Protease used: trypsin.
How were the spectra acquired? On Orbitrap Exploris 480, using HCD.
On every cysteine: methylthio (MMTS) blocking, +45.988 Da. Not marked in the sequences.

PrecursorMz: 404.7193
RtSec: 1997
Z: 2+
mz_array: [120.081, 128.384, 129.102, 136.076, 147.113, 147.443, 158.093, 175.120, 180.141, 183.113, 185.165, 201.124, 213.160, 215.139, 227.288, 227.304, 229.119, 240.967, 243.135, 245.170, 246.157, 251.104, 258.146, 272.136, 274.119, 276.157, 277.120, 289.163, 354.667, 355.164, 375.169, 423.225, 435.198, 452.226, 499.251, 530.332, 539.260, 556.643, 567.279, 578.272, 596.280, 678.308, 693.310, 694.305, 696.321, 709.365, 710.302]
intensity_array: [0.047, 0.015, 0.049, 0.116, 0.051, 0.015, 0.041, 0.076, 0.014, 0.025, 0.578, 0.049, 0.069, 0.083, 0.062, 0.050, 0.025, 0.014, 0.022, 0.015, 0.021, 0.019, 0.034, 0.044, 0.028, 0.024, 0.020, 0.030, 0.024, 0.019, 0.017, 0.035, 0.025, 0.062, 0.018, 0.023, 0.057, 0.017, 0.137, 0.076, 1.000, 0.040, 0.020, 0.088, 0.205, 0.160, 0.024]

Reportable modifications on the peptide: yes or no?
No modification to report.

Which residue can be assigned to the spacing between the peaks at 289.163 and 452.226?
Gap: 163.063 | Match: tyrosine (Y) | Residue mass: 163.063

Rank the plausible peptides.
VIGSYGGR 99%

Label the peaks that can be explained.
mz,ion
136.08,Imm-Y
158.09,y1-NH3
175.12,y1
185.17,a2
213.16,b2
251.10,internal-SY
258.15,internal-IGS
272.14,y3-NH3
289.16,y3
435.20,y4-NH3
452.23,y4
539.26,y5
578.27,y6-H2O
596.28,y6
709.37,y7

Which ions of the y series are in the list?
y1, y3, y4, y5, y6 and y7.

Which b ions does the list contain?
b2.